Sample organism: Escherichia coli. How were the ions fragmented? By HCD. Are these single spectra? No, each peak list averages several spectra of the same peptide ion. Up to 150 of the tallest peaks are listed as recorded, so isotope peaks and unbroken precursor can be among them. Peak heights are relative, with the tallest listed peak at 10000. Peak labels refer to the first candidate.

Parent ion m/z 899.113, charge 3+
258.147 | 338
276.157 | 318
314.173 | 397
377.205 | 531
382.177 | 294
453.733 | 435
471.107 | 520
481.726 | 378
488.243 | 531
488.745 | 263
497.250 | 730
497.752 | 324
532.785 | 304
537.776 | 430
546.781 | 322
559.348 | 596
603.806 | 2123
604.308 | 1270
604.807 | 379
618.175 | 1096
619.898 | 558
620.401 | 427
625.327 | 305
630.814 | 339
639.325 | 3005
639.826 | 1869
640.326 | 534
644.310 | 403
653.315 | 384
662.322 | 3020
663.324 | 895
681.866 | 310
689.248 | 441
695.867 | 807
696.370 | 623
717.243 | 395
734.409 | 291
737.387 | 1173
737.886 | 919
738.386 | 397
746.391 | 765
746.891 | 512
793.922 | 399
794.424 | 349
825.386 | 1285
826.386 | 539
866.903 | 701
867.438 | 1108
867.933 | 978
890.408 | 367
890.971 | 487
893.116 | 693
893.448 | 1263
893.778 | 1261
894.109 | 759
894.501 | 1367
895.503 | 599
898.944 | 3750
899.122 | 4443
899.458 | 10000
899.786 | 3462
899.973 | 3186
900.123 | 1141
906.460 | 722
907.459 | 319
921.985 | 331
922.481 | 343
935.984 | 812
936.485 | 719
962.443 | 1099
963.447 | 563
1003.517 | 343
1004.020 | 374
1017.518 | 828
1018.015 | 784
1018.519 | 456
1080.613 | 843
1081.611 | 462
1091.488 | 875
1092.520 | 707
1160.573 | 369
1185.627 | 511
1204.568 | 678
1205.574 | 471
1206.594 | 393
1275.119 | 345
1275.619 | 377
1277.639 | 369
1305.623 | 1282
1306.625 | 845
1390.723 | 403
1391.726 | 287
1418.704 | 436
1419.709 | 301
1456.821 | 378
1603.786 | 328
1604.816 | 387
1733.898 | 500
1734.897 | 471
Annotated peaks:
y2	276.157
y3	377.205
y6	662.322
y7	825.386
y8	962.443
y8²⁺	481.726
y9	1091.488
y10	1204.568
y11	1305.623
y11²⁺	653.315
y12	1418.704
y14	1603.786
b6	734.409
b8	906.460
b8²⁺	453.733
b9²⁺	497.250
b10²⁺	546.781
b11	1206.594
b11²⁺	603.806
b12	1277.639
b12²⁺	639.325
b13	1390.723
b13²⁺	695.867
b14²⁺	746.391
b16	1733.898
b17²⁺	935.984
b18²⁺	1017.518
b23²⁺	1275.119
y2-H2O	258.147
y6-H2O	644.310
b9-H2O²⁺	488.243
b10-H2O²⁺	537.776
b12-NH3²⁺	630.814
b14-H2O²⁺	737.387
b15-H2O²⁺	793.922
prec-H2O³⁺	893.116
prec-NH3³⁺	893.448
prec³⁺	899.122
b9-H2O²⁺ 13C	488.745
b9²⁺ 13C	497.752
b11²⁺ 13C	604.308
b11²⁺ 13C2	604.807
b12²⁺ 13C	639.826
b12²⁺ 13C2	640.326
y6 13C	663.324
b13²⁺ 13C	696.370
b14-H2O²⁺ 13C	737.886
b14-H2O²⁺ 13C2	738.386
b14²⁺ 13C	746.891
b15-H2O²⁺ 13C	794.424
y7 13C	826.386
prec-NH3³⁺ 13C	893.778
prec-NH3³⁺ 13C2	894.109
prec³⁺ 13C	899.458
prec³⁺ 13C2	899.786
prec³⁺ 13C3	900.123
b8 13C	907.459
b17²⁺ 13C	936.485
y8 13C	963.447
b18²⁺ 13C	1018.015
b18²⁺ 13C2	1018.519
y10 13C	1205.574
b23²⁺ 13C	1275.619
y11 13C	1306.625
b13 13C	1391.726
y12 13C	1419.709
y14 13C	1604.816
b16 13C	1734.897
Top hit: VRNHNLGDSVNALTLEHYPGMTEK
ID confidence: confident, 99%
Elemental formula: C115H183N35O38S
Calculated mass: 2694.3184 Da
Share of listed intensity explained: 74%
Backbone bonds with an ion: 15 of 23
Order taken from the database: V1-L6, G7-D8, P19-M21